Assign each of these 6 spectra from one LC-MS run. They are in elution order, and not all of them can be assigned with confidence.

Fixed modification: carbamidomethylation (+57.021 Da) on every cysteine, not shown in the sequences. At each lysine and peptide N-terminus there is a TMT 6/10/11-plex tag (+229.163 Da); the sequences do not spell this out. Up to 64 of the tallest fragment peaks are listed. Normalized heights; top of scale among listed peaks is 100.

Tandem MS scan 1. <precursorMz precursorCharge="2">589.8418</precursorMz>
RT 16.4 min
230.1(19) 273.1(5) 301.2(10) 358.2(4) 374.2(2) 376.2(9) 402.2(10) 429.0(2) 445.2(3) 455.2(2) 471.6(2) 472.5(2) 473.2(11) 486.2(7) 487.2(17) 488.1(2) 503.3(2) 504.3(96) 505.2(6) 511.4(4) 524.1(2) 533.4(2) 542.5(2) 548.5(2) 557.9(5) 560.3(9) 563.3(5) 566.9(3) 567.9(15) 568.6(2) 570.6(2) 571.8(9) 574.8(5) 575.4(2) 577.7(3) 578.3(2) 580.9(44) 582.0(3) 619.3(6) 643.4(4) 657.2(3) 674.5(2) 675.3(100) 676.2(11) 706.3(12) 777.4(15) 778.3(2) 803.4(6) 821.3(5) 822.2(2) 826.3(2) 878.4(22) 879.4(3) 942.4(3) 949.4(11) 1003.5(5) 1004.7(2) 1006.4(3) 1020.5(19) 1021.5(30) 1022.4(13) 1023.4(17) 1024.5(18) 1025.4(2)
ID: ATASDQK
ID confidence: confident, 99%
Competing matches: nothing close
Elemental formula: C44[13C]8H89N11[15N]2O17
Mass error: -1.5 ppm
From protein: Microtubule nucleation factor SSNA1 (Ssna1, Q9JJ94)
Taxon: Mus musculus
Marked peaks: 273.1 = a1, 301.2 = b1, 358.2 = y1-H2O, 374.2 = a2, 376.2 = y1, 402.2 = b2, 445.2 = a3, 455.2 = b3-H2O, 473.2 = b3, 486.2 = y2-H2O, 487.2 = y2-NH3, 488.1 = y2-NH3 isotope, 504.3 = y2, 505.2 = y2 isotope, 560.3 = b4, 580.9 = p-H2O++, 619.3 = y3, 657.2 = b5-H2O, 675.3 = b5, 676.2 = b5 isotope, 706.3 = y4, 777.4 = y5, 778.3 = y5 isotope, 803.4 = b6, 878.4 = y6, 879.4 = y6 isotope

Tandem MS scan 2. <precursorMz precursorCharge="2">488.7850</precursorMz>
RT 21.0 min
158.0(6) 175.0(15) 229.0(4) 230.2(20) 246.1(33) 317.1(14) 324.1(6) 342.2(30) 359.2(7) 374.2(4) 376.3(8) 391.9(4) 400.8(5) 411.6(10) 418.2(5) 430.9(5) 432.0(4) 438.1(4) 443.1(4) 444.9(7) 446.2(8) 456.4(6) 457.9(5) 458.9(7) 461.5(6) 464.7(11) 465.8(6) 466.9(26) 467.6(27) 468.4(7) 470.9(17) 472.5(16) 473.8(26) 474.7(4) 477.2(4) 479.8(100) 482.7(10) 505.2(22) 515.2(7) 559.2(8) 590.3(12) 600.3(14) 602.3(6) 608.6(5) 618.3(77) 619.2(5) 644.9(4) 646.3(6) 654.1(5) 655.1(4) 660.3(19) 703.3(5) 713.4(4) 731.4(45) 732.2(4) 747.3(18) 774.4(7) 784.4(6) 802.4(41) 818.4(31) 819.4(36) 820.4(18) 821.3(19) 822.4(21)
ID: STSLPSR
ID confidence: fairly confident, 85%
Competing matches: STALEAR, doubtful, 5%
Elemental formula: C38[13C]4H74N11[15N]O14
Mass error: +0.3 ppm
From protein: Polyunsaturated fatty acid lipoxygenase ALOX12 (Alox12, P39655)
Taxon: Mus musculus
Marked peaks under the best match: 158.0 = y1-NH3, 175.0 = y1, 317.1 = b1, 342.2 = y3-NH3, 359.2 = y3, 418.2 = b2, 477.2 = a3, 479.8 = p-H2O++, 505.2 = b3, 559.2 = y5, 590.3 = a4, 600.3 = b4-H2O, 618.3 = b4, 619.2 = b4 isotope, 660.3 = y6, 774.4 = a6, 784.4 = b6-H2O, 802.4 = b6

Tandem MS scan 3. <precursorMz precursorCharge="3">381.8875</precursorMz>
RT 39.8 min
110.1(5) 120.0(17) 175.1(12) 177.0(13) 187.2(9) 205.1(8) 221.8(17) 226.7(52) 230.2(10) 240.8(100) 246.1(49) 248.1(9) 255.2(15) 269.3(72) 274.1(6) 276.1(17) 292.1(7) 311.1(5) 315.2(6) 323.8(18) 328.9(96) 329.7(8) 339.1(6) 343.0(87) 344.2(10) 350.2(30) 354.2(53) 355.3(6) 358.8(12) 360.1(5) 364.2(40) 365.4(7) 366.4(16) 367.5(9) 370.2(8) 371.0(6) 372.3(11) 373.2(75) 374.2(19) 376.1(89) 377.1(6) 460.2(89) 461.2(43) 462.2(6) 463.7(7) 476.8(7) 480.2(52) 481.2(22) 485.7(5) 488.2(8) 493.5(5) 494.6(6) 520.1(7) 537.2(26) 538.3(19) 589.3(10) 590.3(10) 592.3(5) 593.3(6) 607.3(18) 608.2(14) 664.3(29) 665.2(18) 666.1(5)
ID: IHGFSPTR
ID confidence: confident, 99%
Competing matches: nothing close
Elemental formula: C49[13C]4H83N14[15N]O13
Mass error: +0.6 ppm
From protein: Alpha-1B-glycoprotein (A1bg, Q19LI2)
Taxon: Mus musculus
Marked peaks: 110.1 = imm H, 120.0 = imm F, 175.1 = y1, 187.2 = y3++, 240.8 = b2++, 269.3 = b3++, 276.1 = y2, 315.2 = a1, 373.2 = y3, 374.2 = y3 isotope, 376.1 = p-H2O+++, 460.2 = y4, 480.2 = b2, 481.2 = b2 isotope, 537.2 = b3, 589.3 = y5-H2O, 607.3 = y5, 664.3 = y6

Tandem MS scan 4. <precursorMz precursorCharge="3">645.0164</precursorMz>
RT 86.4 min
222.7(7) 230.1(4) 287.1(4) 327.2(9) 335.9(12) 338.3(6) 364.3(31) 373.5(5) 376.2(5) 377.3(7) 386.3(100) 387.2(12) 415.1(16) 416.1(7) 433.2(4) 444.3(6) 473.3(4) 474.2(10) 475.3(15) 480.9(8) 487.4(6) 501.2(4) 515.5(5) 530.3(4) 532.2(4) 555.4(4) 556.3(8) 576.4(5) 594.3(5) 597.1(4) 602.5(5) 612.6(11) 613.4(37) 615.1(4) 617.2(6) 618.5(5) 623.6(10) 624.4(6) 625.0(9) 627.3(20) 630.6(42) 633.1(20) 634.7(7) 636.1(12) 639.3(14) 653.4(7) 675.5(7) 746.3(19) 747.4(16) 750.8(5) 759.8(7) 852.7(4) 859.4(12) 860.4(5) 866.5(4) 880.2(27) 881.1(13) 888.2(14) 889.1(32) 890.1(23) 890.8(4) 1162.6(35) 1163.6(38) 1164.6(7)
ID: GQPYAITSDTPELRR
ID confidence: confident, 99%
Competing matches: nothing close
Elemental formula: C81[13C]4H138N23[15N]O27
Mass error: +0.3 ppm
Marked peaks: 222.7 = y3++, 287.1 = b1, 335.9 = y5++, 386.3 = y6++, 415.1 = b2, 444.3 = y3, 480.9 = b7++, 487.4 = y8++, 555.4 = y4-H2O, 556.3 = y4-NH3, 594.3 = y10++, 623.6 = b10-H2O++, 639.3 = p-H2O+++, 653.4 = y5-NH3, 675.5 = b4, 746.3 = b5, 759.8 = y13++, 859.4 = b6, 860.4 = b6 isotope, 880.2 = b14++, 1162.6 = b9

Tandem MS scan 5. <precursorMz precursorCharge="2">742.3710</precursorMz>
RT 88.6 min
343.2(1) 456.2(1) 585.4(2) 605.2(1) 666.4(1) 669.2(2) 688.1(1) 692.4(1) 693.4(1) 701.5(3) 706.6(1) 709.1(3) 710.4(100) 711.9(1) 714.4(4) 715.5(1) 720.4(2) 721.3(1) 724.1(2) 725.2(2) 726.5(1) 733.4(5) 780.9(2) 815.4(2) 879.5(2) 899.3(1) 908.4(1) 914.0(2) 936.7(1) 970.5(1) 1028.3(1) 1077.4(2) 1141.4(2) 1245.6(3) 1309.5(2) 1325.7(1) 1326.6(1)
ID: IIETETM[Oxidation]MDR
ID confidence: tentative, 45%
Competing matches: IIETETMM[Oxidation]DR, tentative, 45%
From protein: Armadillo repeat-containing protein 8 (Armc8, Q9DBR3)
Taxon: Mus musculus
Marked peaks under the best match: 733.4 = p-H2O++, 815.4 = b5, 1141.4 = y9, 1309.5 = b9

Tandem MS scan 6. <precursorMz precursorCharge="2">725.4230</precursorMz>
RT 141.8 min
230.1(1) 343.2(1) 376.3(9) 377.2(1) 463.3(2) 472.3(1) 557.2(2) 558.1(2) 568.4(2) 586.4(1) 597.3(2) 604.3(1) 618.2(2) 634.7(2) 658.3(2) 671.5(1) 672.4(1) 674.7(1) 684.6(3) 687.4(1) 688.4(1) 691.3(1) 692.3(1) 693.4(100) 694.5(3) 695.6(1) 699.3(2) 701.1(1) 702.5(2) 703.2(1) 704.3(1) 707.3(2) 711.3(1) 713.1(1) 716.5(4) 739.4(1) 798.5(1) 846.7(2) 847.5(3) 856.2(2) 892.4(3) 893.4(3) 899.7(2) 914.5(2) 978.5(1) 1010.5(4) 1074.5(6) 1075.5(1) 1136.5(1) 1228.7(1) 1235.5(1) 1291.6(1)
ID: LENLM[Oxidation]LDK
ID confidence: fairly confident, 90%
Competing matches: nothing close
Elemental formula: C58[13C]8H114N12[15N]2O19S
Mass error: -0.0 ppm
Marked peaks: 376.3 = y1, 377.2 = y1 isotope, 558.1 = a3, 716.5 = p-H2O++, 847.5 = y5-NH3, 1074.5 = b7, 1075.5 = b7 isotope

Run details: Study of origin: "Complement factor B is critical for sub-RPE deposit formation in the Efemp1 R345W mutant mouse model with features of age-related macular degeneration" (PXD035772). The biological source of the sample is Mus musculus. The study tests whether alternative complement pathway factor B (Cfb) is needed for sub-RPE deposit formation in Efemp1 R345W knock-in mice, a model with features of age-related macular degeneration. Eye proteomes from aged mice of different genotypes were compared by TMT11 multiplexed quantitative proteomics. All runs are fractions of one pooled labelled sample. Whole eyes minus lens; reduction, alkylation, ethanol-chloroform precipitation, trypsin digestion, TMT11 labelling, pooled, high-pH reversed-phase fractionation into 12 fractions, SPS-MS3 on Orbitrap Fusion Lumos. The digest was prepared with trypsin. Instrument and fragmentation method: Orbitrap Fusion Lumos, CID. Fragments were measured at unit resolution, so match them within 0.5 m/z.